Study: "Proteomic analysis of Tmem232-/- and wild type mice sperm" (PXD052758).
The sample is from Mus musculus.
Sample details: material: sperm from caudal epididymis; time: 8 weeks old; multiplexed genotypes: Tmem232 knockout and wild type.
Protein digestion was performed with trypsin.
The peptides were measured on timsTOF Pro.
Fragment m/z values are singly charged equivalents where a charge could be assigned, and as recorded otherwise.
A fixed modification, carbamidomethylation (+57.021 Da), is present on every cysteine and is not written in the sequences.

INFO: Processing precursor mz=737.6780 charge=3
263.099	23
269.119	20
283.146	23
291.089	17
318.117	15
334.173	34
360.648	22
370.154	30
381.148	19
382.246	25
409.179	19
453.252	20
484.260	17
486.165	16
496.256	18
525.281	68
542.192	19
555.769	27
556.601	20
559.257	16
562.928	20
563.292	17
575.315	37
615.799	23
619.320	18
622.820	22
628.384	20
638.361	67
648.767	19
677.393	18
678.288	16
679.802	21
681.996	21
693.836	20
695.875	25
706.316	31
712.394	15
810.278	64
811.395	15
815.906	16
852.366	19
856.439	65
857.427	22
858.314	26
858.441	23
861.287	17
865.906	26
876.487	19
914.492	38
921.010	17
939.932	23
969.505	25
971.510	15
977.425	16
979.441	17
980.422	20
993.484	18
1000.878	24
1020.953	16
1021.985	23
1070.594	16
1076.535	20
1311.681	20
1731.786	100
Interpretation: AVYFGDSCQDVLSMLGSPHK
Confidence: fairly high, 90%
Competing matches: none
Mods: only the fixed ones; Elemental formula: C96H147N25O31S2; Calculated mass: 2210.0136 Da; Precursor mass error: -0.7 ppm; Bond coverage: 8 of 19; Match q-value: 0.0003; From protein: Phagosome assembly factor 1 (Phaf1, Q922R1); Protein positions: 238-257; Protein's organism: Mus musculus; Order taken from the database: A1-V2, G5-C8, Q9-V11, S13-M14, G16-K20
Explained peaks:
  525.281 y5
  638.361 y6
  856.439 y8
  334.173 b3
  865.906 y16²⁺
  969.505 y9
  1311.681 y12
  1020.953 y18²⁺